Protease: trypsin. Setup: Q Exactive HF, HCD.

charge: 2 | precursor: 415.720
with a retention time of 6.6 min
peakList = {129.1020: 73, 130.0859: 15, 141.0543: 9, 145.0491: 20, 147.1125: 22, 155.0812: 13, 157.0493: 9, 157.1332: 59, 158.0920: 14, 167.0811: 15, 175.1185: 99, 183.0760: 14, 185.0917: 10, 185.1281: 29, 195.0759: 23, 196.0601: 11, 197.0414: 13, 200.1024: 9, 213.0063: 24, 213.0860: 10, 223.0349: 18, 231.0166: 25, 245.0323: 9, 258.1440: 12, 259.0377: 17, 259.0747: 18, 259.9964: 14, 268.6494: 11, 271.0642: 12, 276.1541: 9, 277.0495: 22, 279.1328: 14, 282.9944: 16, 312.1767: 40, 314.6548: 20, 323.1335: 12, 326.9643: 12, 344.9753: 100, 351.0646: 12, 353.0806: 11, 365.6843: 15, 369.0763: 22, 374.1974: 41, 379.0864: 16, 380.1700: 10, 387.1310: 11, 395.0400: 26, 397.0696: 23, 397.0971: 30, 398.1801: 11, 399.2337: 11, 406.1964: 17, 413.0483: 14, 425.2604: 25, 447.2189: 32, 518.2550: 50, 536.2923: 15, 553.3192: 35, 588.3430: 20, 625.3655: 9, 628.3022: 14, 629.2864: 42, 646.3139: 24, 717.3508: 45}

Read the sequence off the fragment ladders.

Precursor at m/z 415.720 and 2+, hence neutral mass 829.425 Da.

Reading the y ions from the C-terminus, with water plus a proton (19.018) as the start:
y1 147.1125: +128.0947 = K
y2 276.1541: +129.0416 = E
y4 447.2189: +171.0648 = a gap that fits G + N (order open)
y5 518.2550: +71.0361 = A
y6 646.3139: +128.0589 = Q
y7 717.3508: +71.0369 = A
Gap between the last y ion and the whole peptide (MH+): 113.08 = L/I

Combined: LAQA{171.0648}EK. These steps give only the mass of each gap. I and L are not distinguished.

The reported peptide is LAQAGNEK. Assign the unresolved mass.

Gap 171.0648 -> GN (171.064)
Its calculated mass is 829.429 Da, and the precursor gives 829.425.

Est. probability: 0.99
Marked peaks: 129.1020: y1-H2O | 157.1332: a2 | 518.2550: y5 | 717.3508: y7 | 629.2864: y6-NH3 | 447.2189: y4 | 185.1281: b2 | 646.3139: y6 | 147.1125: y1 | 314.6548: y6-H2O^2 | 130.0859: y1-NH3 | 628.3022: y6-H2O | 258.1440: y2-H2O | 276.1541: y2